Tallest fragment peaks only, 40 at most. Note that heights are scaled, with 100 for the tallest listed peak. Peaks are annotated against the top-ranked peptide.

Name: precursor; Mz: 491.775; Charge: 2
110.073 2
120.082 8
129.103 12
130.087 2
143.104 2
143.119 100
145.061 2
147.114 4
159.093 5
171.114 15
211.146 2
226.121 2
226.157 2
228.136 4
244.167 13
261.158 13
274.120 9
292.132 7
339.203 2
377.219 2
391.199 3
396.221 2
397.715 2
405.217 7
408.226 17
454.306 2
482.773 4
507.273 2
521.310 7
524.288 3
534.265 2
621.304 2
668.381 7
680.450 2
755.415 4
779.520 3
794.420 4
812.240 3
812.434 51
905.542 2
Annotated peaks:
147.114,y1+
261.158,y2+
408.226,y3+
521.310,y4+
668.381,y5+
755.415,y6+
812.434,y7+
171.114,b2+
228.136,b3+
129.103,y1-H2O+
130.087,y1-NH3+
391.199,y3-NH3+
794.420,y7-H2O+
397.715,y7-H2O++
143.119,a2+
482.773,p-H2O++
145.061,int GS
274.120,int GSF-H2O
292.132,int GSF
405.217,int IGSF
120.082,imm F
Suggested sequence: GIGSFLFNK [secure]
Theoretical neutral mass: 981.5284 Da; Backbone bonds with an ion: 7 of 8; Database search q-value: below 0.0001; Taxon: Acididesulfobacillus acetoxydans

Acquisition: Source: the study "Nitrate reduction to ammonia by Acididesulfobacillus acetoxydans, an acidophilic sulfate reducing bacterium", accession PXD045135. Taxon: Acididesulfobacillus acetoxydans. The protease used was trypsin. Instrument: Orbitrap Exploris 480; fragmentation: HCD.